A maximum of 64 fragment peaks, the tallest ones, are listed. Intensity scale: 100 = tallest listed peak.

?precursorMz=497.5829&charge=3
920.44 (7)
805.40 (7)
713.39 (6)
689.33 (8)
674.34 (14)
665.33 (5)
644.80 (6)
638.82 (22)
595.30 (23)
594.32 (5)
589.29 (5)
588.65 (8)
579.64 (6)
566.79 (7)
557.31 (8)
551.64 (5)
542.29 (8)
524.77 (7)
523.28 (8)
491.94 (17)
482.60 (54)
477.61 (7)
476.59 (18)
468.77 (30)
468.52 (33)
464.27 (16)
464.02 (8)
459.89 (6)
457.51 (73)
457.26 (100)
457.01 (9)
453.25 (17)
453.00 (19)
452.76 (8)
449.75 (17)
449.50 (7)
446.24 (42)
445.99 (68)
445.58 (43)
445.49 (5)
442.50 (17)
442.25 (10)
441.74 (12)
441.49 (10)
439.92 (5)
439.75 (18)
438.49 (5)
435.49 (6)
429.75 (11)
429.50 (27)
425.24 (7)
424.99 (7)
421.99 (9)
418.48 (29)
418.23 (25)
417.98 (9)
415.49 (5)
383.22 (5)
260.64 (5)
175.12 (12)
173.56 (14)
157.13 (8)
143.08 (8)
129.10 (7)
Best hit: IAEEKDSPTHHAR
P(correct): 0.90
Error: -0.3 ppm | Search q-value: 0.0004 | Order not fixed by the main ion series: A2-E3, S7-T9, H11-A12
Fragment ions:
mz,ion
175.12,y1
383.22,y3
260.64,y4(2+)
805.40,y7
920.44,y8
524.77,y9(2+)
589.29,y10(2+)
689.33,y12(2+)
459.89,y12(3+)
644.80,y11-18(2+)
157.13,a2

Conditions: For digestion, trypsin was used. Instrument | Orbitrap Fusion.